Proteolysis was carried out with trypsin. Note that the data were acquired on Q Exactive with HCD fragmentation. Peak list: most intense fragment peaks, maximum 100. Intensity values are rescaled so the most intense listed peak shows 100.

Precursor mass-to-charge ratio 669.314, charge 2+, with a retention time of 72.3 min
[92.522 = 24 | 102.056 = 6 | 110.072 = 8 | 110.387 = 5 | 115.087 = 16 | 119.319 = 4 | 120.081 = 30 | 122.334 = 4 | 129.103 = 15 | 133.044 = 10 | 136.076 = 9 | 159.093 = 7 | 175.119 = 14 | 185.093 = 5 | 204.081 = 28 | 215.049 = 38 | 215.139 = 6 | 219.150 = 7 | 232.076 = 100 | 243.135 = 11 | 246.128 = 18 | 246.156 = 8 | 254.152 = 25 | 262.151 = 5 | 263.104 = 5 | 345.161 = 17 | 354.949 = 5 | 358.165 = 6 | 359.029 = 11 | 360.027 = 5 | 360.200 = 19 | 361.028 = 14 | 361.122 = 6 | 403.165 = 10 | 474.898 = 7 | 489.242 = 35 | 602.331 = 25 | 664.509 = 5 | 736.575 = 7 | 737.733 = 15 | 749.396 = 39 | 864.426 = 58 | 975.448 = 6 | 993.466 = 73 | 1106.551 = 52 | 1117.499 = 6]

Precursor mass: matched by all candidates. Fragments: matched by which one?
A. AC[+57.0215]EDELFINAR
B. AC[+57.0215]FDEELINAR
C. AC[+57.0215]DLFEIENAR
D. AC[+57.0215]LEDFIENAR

D, AC[+57.0215]LEDFIENAR. Matched b and y ions per candidate: 6 for A, 5 for B, 7 for C and 11 for D.

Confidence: 0.99
Labelled peaks:
ion	m/z
y1	175.119
y2	246.156
y3	360.200
y4	489.242
y5	602.331
y6	749.396
y7	864.426
y8	993.466
y9	1106.551
b2	232.076
b3	345.161
y8-H2O	975.448
a2	204.081
LE-CO internal	215.139
LE internal	243.135
DF internal	263.104
LED internal	358.165
C[+57.0215]LE internal	403.165
imm(E)	102.056
imm(F)	120.081
imm(C(cam))	133.044